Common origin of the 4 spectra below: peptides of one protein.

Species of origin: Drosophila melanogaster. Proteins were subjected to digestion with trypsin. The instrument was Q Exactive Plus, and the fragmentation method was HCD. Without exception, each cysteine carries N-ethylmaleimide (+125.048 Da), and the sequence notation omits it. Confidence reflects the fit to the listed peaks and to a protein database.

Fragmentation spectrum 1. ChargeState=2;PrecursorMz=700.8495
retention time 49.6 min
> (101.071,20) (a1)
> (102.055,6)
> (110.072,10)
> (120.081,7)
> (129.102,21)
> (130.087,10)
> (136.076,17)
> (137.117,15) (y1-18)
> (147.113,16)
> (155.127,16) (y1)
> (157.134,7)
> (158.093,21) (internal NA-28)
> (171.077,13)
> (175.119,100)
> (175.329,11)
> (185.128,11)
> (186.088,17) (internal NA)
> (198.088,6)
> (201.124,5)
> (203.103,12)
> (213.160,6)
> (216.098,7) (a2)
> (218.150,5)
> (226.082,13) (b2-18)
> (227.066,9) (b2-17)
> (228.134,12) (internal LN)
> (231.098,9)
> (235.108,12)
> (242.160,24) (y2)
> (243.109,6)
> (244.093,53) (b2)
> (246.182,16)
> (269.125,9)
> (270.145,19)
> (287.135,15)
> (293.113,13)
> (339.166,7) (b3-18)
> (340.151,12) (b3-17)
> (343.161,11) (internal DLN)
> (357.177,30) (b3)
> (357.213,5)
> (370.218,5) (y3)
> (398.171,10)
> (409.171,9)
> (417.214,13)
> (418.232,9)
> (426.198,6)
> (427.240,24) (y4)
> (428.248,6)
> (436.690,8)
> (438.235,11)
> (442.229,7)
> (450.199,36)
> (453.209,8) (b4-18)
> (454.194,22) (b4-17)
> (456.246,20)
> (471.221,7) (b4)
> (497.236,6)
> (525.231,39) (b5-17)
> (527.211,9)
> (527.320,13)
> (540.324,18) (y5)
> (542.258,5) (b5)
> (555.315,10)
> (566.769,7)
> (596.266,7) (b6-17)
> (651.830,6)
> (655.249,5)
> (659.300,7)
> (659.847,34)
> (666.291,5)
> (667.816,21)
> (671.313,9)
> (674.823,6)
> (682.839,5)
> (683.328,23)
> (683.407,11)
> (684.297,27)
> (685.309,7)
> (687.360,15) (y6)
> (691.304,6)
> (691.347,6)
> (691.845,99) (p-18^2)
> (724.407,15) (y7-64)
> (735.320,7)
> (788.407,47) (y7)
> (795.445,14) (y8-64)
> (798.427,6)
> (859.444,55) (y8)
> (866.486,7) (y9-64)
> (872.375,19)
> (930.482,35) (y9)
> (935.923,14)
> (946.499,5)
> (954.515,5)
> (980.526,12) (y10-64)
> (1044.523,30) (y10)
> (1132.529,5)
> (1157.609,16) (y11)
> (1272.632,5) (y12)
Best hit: QDLNAATM(+15.99)LGQSK(+8.01) (prob. 0.99)

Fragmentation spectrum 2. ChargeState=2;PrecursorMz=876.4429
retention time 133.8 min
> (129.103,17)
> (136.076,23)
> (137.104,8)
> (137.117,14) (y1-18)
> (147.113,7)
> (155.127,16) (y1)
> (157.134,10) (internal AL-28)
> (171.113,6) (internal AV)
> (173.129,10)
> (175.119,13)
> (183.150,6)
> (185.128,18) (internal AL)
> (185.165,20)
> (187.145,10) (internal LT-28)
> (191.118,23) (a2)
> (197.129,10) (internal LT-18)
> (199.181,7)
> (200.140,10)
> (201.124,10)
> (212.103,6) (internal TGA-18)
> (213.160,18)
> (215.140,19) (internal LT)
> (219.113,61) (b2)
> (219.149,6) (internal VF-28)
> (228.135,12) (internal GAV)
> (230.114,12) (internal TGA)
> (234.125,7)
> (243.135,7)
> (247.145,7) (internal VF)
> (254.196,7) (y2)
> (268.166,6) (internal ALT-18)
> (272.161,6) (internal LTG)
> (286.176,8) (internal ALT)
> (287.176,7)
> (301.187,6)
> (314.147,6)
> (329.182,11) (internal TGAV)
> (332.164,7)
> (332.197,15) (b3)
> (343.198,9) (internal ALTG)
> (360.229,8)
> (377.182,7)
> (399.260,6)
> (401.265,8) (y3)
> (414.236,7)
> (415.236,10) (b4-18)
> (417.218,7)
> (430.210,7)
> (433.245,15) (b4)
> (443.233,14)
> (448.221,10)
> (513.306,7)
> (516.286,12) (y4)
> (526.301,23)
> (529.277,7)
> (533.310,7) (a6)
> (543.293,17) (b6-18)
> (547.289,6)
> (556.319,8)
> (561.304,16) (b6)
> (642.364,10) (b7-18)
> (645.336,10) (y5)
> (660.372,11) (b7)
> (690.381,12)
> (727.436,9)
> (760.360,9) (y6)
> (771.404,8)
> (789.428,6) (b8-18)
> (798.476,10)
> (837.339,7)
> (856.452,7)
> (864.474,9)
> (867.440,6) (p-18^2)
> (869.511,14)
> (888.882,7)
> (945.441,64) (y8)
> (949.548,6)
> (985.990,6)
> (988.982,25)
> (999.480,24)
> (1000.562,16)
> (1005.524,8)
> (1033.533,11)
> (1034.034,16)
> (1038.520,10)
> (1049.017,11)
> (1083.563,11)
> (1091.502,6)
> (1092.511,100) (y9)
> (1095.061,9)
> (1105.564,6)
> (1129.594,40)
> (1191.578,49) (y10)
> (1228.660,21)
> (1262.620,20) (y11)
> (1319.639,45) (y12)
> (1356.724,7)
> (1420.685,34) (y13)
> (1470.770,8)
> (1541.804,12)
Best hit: FALTGAVFGQDEDFVK(+8.01) (prob. 0.99)

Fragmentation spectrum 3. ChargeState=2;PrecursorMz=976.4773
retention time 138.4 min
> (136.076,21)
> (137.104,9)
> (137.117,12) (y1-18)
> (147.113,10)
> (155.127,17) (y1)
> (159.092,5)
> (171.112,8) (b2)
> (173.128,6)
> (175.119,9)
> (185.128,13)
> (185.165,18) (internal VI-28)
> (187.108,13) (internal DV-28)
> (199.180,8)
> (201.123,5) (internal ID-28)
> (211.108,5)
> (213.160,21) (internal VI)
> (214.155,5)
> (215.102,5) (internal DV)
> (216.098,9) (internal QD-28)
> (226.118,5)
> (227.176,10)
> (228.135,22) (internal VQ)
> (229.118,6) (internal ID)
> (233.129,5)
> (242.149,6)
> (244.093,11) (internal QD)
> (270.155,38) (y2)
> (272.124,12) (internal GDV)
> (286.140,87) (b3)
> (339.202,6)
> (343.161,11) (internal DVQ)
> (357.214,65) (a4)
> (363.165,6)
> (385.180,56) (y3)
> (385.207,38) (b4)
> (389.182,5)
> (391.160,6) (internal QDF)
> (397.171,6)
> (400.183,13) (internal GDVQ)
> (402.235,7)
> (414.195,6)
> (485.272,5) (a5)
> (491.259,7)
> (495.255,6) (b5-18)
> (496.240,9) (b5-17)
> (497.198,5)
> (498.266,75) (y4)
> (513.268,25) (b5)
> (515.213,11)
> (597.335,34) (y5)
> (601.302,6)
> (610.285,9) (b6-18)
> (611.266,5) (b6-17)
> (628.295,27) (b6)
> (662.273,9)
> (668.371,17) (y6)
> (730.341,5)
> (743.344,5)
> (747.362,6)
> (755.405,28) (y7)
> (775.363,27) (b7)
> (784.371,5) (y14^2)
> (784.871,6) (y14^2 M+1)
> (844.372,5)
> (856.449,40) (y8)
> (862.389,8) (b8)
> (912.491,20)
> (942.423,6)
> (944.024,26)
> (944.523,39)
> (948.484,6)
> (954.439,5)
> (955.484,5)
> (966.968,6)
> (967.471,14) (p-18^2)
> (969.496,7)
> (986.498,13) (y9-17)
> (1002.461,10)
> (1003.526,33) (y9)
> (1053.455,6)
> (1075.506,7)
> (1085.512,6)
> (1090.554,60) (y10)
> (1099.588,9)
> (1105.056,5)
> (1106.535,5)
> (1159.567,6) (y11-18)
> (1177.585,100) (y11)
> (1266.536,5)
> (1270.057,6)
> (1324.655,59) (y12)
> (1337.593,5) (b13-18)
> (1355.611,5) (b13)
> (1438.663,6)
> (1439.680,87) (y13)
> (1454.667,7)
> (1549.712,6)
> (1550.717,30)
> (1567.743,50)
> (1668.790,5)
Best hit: IGDVQDFSSFTSAVIDDK(+8.01) (prob. 0.99)

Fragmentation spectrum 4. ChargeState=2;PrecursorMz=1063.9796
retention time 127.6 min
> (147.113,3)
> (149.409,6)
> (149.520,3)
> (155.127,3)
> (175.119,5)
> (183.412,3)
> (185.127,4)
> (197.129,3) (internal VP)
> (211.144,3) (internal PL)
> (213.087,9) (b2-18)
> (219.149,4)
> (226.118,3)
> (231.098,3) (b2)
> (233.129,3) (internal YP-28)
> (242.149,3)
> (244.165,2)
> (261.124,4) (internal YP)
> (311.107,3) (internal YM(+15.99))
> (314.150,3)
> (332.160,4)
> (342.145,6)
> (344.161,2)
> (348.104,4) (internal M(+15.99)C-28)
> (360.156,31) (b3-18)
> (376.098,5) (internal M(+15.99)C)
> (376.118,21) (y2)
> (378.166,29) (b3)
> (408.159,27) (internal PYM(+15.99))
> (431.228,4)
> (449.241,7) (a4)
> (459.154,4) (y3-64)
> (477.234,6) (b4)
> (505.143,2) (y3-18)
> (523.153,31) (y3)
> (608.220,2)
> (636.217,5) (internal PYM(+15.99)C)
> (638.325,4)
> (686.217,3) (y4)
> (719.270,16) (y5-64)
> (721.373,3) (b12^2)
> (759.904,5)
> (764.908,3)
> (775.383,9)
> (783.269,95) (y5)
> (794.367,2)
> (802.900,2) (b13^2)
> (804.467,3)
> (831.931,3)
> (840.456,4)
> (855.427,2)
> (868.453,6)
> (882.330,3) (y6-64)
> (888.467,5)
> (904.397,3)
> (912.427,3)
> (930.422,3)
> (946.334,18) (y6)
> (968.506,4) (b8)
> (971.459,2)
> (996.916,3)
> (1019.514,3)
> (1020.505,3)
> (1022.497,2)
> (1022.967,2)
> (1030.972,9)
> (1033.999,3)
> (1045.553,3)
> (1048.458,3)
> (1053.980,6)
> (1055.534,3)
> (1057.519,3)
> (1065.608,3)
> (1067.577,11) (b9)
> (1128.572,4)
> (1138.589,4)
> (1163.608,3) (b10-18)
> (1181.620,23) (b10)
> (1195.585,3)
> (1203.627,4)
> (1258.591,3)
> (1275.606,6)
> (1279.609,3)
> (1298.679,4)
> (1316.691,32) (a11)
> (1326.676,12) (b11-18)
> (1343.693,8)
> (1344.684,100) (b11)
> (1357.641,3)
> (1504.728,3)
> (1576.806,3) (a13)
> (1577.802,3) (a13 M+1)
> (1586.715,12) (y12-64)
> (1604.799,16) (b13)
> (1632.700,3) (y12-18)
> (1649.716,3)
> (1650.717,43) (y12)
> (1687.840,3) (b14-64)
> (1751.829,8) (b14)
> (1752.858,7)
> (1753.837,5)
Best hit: ETFVPLR(+10.01)DVNYPYM(+15.99)CE (prob. 0.99)

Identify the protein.
Multifunctional fusion protein (P5CDh1, Q8T3P0).

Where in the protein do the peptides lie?
QDLNAATMLGQSK (150-162), IGDVQDFSSFTSAVIDDK (388-405), FALTGAVFGQDEDFVK (486-501), ETFVPLRDVNYPYMCE (559-574).

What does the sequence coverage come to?
63 of 574 residues covered (11%).